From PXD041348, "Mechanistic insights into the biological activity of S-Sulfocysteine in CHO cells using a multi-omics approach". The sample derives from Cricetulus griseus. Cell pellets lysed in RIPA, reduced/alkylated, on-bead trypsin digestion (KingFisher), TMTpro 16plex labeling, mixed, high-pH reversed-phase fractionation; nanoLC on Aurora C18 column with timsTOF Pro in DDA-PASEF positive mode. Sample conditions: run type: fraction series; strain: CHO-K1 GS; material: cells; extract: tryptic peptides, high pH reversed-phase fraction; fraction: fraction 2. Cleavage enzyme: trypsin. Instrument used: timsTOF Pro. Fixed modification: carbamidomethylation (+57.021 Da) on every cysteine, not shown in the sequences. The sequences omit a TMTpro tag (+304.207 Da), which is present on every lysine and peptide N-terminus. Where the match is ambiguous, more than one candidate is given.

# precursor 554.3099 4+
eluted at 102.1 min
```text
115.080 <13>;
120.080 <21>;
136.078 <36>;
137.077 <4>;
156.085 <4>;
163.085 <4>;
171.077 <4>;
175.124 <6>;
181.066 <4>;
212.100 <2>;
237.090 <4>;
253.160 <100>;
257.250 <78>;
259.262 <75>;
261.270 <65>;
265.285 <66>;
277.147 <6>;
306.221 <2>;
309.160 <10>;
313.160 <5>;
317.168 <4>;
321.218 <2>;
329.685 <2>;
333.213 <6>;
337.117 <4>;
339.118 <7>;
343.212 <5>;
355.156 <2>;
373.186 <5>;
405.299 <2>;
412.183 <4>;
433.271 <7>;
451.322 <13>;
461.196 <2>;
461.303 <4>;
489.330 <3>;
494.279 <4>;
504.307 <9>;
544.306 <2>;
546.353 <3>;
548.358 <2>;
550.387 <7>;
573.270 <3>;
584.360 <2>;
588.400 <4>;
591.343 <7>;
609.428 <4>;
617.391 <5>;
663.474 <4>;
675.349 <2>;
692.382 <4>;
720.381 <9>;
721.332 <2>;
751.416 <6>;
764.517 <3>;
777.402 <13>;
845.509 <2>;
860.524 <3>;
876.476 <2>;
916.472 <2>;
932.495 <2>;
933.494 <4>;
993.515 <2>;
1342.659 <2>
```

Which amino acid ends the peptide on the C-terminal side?
That is lysine (K).

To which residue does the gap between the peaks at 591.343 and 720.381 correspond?
A gap of 129.038 fits glutamate (E), residue mass 129.043.

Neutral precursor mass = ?
Using (m/z − 1.00728) × 4, the mass is 2213.210 Da.

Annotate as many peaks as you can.
136.078 [immonium Y], 433.271 [b1+], 451.322 [y1+], 550.387 [y2+], 591.343 [b3+], 663.474 [y3+], 720.381 [b4+], 764.517 [y4+], 777.402 [b5+], 876.476 [b6+], 916.472 [b7-NH3+], 933.494 [b7+]

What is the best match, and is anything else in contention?
QTGEGVGPQEYTLVK (prob. 0.99)

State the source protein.
Leucine--tRNA ligase, cytoplasmic (Lars1, A0A9J7JD54), residues 256 to 270; number of other genes with the same peptide: 2.

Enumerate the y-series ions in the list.
y1, y2, y3 and y4.

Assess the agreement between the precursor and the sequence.
The deviation from the calculated m/z of 554.3120 is -3.8 ppm.